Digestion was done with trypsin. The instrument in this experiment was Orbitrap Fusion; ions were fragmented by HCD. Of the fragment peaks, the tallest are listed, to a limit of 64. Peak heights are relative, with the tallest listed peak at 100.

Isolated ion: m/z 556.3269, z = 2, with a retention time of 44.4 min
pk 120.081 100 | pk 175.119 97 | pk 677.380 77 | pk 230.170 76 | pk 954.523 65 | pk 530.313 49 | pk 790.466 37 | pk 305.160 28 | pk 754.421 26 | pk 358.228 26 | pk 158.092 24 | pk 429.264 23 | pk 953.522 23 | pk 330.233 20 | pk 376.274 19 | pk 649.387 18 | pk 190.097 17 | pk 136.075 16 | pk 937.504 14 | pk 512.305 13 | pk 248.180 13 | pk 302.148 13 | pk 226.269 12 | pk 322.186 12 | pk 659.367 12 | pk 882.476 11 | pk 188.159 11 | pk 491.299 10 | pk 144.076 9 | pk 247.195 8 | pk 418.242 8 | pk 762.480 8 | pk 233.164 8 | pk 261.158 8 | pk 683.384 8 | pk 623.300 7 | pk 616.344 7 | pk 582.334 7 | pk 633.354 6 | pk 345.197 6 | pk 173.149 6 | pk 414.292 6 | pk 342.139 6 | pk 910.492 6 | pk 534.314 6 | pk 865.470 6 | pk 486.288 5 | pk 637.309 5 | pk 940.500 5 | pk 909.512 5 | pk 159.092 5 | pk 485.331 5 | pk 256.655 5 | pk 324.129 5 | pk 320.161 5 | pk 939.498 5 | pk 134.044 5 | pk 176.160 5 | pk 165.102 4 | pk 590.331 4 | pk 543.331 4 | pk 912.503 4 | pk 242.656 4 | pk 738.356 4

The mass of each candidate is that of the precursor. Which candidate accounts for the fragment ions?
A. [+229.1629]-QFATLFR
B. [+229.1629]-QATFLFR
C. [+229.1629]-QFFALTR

Answer: B
b and y ion matches: 6 for A, 10 for B and 3 for C.

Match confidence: 99%
Assignments: immonium F at 120.081, y1 at 175.119, b4 at 677.380, whole tag at 230.170, b3 at 530.313, b5 at 790.466, y2-NH3 at 305.160, y6 at 754.421, b1 at 358.228, y1-NH3 at 158.092, b2 at 429.264, a1 at 330.233, a4 at 649.387, b3-H2O at 512.305, int ATF-H2O at 302.148, y2 at 322.186, b4-H2O at 659.367, y3-NH3 at 418.242, int FL-CO at 233.164, int FL at 261.158, y5 at 683.384, y4 at 582.334, int ATF at 320.161